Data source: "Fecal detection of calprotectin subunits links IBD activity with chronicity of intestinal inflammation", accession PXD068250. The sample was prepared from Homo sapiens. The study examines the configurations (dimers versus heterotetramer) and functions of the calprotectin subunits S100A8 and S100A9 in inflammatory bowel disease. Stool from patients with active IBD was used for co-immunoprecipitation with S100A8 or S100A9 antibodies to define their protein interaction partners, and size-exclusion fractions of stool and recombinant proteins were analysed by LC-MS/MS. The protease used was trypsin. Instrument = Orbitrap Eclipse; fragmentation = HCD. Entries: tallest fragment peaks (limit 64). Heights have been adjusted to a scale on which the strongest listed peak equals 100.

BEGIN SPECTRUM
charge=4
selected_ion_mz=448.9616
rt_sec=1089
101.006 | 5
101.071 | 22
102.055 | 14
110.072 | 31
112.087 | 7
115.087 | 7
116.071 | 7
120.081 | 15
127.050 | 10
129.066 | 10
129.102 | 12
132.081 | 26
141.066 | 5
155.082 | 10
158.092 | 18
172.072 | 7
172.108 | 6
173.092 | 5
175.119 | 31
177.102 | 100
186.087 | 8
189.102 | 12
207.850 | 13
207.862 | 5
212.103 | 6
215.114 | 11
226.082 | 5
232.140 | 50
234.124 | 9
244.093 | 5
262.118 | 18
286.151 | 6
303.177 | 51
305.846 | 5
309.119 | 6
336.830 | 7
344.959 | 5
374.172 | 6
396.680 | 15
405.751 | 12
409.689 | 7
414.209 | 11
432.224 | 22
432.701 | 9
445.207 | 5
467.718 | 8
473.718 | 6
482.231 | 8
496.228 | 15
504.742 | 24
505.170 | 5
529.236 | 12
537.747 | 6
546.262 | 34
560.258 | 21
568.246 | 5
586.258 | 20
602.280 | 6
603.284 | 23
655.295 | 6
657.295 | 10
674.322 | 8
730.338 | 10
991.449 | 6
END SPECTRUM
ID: (+57.02)-FGQGAHHAAGQAGNEAGR
Reliability: more likely than not, 75%
Precursor neutral mass: 1791.817 Da
Peak identities: 101.071 imm Q | 102.055 imm E | 110.072 imm H | 112.087 imm R-NH3 | 120.081 imm F | 129.066 int(GA) | 158.092 y1-NH3 | 172.072 int(GN) | 175.119 y1 | 177.102 a1 | 186.087 int(GQ) | 215.114 y2-NH3 | 226.082 int(NE-H2O) | 232.140 y2 | 234.124 a2 | 244.093 int(NE) | 262.118 b2 | 286.151 y3-NH3 | 303.177 y3 | 396.680 b7++ | 414.209 y4-H2O | 432.224 y4 | 467.718 b9++ | 496.228 b10++ | 529.236 y5-NH3 | 546.262 y5 | 560.258 b11++ | 586.258 y6-NH3 | 603.284 y6 | 655.295 b6 | 657.295 y7-NH3 | 674.322 y7 | 991.449 b10